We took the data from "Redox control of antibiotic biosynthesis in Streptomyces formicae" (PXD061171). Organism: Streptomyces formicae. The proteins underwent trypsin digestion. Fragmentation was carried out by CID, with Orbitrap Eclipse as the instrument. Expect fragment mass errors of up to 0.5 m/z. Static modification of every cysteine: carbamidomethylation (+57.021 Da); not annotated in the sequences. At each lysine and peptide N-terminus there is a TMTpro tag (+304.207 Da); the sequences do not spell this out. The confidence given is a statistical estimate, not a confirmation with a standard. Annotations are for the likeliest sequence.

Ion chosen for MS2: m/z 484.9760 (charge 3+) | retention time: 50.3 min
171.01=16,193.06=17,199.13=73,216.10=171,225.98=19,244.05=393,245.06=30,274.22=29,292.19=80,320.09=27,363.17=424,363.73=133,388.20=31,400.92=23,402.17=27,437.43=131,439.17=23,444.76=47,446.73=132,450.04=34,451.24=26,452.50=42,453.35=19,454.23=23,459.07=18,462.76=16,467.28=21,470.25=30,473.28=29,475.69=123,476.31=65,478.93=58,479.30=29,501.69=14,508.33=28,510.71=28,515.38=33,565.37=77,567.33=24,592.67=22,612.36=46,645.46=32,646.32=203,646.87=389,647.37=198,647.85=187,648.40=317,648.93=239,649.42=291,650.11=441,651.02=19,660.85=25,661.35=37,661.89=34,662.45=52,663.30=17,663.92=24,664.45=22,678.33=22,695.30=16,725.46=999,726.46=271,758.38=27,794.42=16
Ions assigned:
  508.33 y2 +GK
  565.37 y3 +G
  678.33 y4 +L
  662.45 b3 +RSN
  473.28 b6 2+ +ILG
  663.30 b3 13C
Interpretation: RSNILGGK
Confidence: 90%
Other possibilities: n/a
Chemical formula: C51[13C]14H115N15[15N]4O17; Calculated mass: 1451.9069 Da; Error: -0.5 ppm; Intensity explained: 3%; Source protein: Phytase-like domain-containing protein (KY5_0552, A0A291Q1F8); Residues: 354-361; Protein's organism: Streptomyces formicae; Observed mass: 1451.906 Da